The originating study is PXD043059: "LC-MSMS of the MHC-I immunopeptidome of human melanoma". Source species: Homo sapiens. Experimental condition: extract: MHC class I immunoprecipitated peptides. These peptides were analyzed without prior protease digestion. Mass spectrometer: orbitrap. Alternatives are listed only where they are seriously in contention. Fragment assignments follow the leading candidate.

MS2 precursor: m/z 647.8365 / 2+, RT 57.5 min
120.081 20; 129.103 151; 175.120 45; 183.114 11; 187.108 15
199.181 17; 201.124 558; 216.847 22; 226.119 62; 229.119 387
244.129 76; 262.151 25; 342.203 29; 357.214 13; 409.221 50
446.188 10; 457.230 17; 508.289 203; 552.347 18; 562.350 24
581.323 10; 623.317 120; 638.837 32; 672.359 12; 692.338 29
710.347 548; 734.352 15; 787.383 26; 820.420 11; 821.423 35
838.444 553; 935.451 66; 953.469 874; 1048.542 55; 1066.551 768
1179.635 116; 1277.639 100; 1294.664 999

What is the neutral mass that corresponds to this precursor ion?
By the relation M = (m/z − 1.00728) × 2, M is 1293.658 Da.

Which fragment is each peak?
| m/z | ion |
|---|---|
| 175.120 | y1 |
| 262.151 | y2 |
| 409.221 | y3 |
| 508.289 | y4 |
| 623.317 | y5 |
| 710.347 | y6 |
| 838.444 | y7 |
| 953.469 | y8 |
| 1066.551 | y9 |
| 1179.635 | y10 |
| 229.119 | b2 |
| 342.203 | b3 |
| 457.230 | b4 |
| 672.359 | b6 |
| 787.383 | b7 |
| 692.338 | y6-H2O |
| 821.423 | y7-NH3 |
| 935.451 | y8-H2O |
| 1048.542 | y9-H2O |
| 581.323 | y10-H2O++ |
| 201.124 | a2 |
| 638.837 | precursor-H2O++ |
| 1294.664 | precursor |
| 244.129 | int(DK) |
| 357.214 | int(IDK) |
| 446.188 | int(DKSD) |
| 120.081 | F immonium |

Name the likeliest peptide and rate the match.
DIIDKSDVFSR [confident, 99%]

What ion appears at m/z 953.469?
It is y8 at m/z 953.469: the last 8 residues (DKSDVFSR), charge 1+.

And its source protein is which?
SURP and G-patch domain-containing protein 2 (SUGP2, Q8IX01), residues 317 to 327.

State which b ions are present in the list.
b2, b3, b4, b6 and b7.